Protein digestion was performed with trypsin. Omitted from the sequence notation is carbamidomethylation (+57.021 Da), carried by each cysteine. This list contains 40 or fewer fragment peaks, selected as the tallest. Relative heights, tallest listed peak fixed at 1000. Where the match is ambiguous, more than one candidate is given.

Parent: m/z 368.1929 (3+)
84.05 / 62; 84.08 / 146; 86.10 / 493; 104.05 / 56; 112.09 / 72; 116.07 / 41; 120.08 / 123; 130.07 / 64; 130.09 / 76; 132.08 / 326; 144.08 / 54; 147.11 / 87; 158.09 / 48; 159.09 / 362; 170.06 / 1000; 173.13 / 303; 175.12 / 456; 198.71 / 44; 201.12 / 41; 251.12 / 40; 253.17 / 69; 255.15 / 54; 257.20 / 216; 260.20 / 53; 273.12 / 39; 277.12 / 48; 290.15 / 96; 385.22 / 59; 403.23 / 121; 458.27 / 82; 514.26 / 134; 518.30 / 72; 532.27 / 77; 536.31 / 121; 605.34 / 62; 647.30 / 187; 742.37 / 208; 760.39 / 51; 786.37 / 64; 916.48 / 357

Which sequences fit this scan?
WLRDELDR
Confidence: confident, 99%
Not ruled out: none

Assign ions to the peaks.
[(86.10, "Imm-L/I"), (175.12, "y1"), (159.09, "Imm-W"), (916.48, "y7"), (647.30, "y5"), (514.26, "y4-18"), (403.23, "y3"), (290.15, "y2"), (532.27, "y4"), (112.09, "Imm-R-17"), (786.37, "y6-17"), (84.05, "Imm-E-18"), (385.22, "y3-18"), (158.09, "y1-17"), (273.12, "y2-17")]